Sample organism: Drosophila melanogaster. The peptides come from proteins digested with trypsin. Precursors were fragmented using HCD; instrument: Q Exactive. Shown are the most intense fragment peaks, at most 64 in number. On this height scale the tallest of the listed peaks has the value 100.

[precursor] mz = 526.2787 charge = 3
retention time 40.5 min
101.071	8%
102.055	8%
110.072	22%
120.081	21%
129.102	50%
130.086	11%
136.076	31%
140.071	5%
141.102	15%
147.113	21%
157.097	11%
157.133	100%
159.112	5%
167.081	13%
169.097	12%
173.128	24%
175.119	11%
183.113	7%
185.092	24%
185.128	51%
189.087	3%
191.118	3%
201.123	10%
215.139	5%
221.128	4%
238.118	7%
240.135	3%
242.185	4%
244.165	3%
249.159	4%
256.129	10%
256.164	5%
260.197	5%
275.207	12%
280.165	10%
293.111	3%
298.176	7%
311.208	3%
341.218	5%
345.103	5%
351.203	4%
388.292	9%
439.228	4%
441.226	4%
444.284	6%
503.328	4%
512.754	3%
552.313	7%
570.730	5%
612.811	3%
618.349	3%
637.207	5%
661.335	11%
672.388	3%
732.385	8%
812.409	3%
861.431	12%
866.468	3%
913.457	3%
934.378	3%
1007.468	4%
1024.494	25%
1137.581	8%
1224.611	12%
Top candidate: AIAPSIYENDDIKK
Estimated confidence: 0.99
Other candidates: none
Theoretical neutral mass: 1575.8144 Da
Error: -0.1 ppm
Explained intensity: 77%
Organism: Drosophila melanogaster
Precursor neutral mass: 1575.814 Da
Stretches of unproven order: A1-I2
Fragment assignments: {"y1": 147.113, "y2": 275.207, "y3": 388.292, "y5": 618.349, "y6": 732.385, "y7": 861.431, "y8": 1024.494, "y8++": 512.754, "y9": 1137.581, "y10": 1224.611, "y10++": 612.811, "y11++": 661.335, "y11+++": 441.226, "b2": 185.128, "b3": 256.164, "y1-H2O": 129.102, "y1-NH3": 130.086, "y8-NH3": 1007.468, "a2": 157.133, "AP-CO internal": 141.102, "PS-CO internal": 157.097, "PS-H2O internal": 167.081, "AP internal": 169.097, "SI-CO internal": 173.128, "SI-H2O internal": 183.113, "PS internal": 185.092, "SI internal": 201.123, "APS-H2O internal": 238.118, "IK internal": 242.185, "APS internal": 256.129, "PSI-H2O internal": 280.165, "YE internal": 293.111, "PSI internal": 298.176, "NDD internal": 345.103, "Imm-E": 102.055, "Imm-Y": 136.076}